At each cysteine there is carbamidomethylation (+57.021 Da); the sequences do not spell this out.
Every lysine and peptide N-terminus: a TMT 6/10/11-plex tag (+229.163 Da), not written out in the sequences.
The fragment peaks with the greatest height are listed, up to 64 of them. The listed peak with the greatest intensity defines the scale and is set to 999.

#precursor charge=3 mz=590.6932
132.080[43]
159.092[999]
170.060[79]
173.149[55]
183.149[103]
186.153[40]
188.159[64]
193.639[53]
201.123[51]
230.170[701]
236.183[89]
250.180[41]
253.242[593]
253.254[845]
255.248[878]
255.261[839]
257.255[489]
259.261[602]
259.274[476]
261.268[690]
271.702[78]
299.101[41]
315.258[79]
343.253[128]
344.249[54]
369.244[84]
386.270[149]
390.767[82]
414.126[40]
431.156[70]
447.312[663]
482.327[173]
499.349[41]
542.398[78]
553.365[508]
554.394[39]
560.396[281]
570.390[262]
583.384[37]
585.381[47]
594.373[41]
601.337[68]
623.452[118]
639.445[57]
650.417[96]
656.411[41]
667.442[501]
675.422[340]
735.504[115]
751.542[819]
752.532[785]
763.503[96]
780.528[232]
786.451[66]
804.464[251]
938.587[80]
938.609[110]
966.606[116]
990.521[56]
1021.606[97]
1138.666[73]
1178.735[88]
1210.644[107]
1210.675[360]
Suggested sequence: RLAPIWEDLAK 99%
Chemical formula: C77[13C]8H138N18[15N]2O20 | Mass error: -1.6 ppm | Bonds covered: 9 of 10 | From protein: Thioredoxin domain-containing protein 5 (MGAL_10B041593, A0A8B6BT38) | Location: 181-191 | Precursor neutral mass: 1769.058 Da | Order taken from the database: A10-K11
Interpreted peaks: 159.092 [W immonium]; 752.532 [a5]; 230.170 [intact tag]; 447.312 [y2]; 553.365 [b3-NH3]; 667.442 [b4]; 1210.675 [b8]; 675.422 [y4]; 560.396 [y3]; 570.390 [b3]; 804.464 [y5]; 780.528 [b5]; 482.327 [b2-NH3]; 386.270 [b1]; 966.606 [b6]; 938.609 [a6]; 650.417 [b4-NH3]; 763.503 [b5-NH3]; 390.767 [b5++]; 542.398 [a3]; 431.156 [internal WED]; 786.451 [y5-H2O]; 639.445 [a4]; 193.639 [b1++]; 499.349 [b2]; 250.180 [b2++]

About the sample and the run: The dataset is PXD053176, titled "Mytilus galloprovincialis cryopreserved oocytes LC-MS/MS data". The sample under study is from Mytilus galloprovincialis. The sample: material: oocytes; multiplexed conditions: seawater control, DMSO 1.5 M, ethylene glycol 1.5 M, each cryoprotectant with flash freezing or monitored slow freezing; fraction: 7. Protease used: trypsin. The instrument was LTQ Orbitrap Elite.